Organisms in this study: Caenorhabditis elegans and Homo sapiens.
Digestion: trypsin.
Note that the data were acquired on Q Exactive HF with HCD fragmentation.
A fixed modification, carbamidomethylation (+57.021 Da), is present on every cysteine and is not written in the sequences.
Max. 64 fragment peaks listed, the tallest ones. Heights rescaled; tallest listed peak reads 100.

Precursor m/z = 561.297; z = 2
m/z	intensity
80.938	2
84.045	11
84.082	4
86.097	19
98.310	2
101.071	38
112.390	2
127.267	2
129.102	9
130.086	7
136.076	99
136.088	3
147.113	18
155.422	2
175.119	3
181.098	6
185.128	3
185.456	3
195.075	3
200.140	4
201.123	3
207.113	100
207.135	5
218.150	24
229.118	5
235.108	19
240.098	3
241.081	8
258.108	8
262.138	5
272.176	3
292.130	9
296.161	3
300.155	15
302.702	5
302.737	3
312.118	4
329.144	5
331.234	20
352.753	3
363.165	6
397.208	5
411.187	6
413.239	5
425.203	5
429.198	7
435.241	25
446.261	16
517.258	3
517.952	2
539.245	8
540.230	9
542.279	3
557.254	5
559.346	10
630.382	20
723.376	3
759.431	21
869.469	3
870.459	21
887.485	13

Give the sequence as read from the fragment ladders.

The precursor's neutral mass is 1120.579 Da, given m/z 561.297 and charge 2+.

In the y series, reading runs from the C-terminus and begins at water plus a proton (19.018):
y1 147.113: +128.095 = K
y2 218.150: +71.037 = A
y3 331.234: +113.084 = L/I
y4 446.261: +115.027 = D
y5 559.346: +113.085 = L/I
y6 630.382: +71.036 = A
y7 759.431: +129.049 = E
y8 887.485: +128.054 = Q
From the final y ion to the full peptide (MH+): 234.10 = possibly A + Y, or F + S, or H + P

From a start of one proton (1.007), the b ions read from the N-terminal end:
b2 235.108: +234.101 = possibly A + Y, or F + S, or H + P
b3 363.165: +128.057 = Q

Reading, N- to C-terminus: [234.101 Da]QEALDLAK (unresolved stretches are given as masses). L stands for leucine or isoleucine, which have the same mass.

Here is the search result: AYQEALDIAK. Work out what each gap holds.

234.101 Da is AY, whose residues add up to 234.100.
Calculated mass 1120.576 Da; observed 1120.579 Da.

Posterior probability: 0.99
Assigned peaks:
84.045 imm E-H2O
84.082 imm K-NH3
86.097 imm L/I
101.071 imm Q
129.102 y(1)-H2O+
130.086 y(1)-NH3+
136.076 imm Y
147.113 y(1)+
185.128 int AL
200.140 y(2)-H2O+
201.123 y(2)-NH3+
207.113 a(2)+
218.150 y(2)+
229.118 int LD
235.108 b(2)+
240.098 int QE-H2O
258.108 int QE
292.130 int YQ
300.155 int ALD
329.144 int QEA
331.234 y(3)+
363.165 b(3)+
413.239 int ALDI
429.198 int EALD
435.241 y(8)-H2O++
446.261 y(4)+
559.346 y(5)+
630.382 y(6)+
759.431 y(7)+
869.469 y(8)-H2O+
870.459 y(8)-NH3+
887.485 y(8)+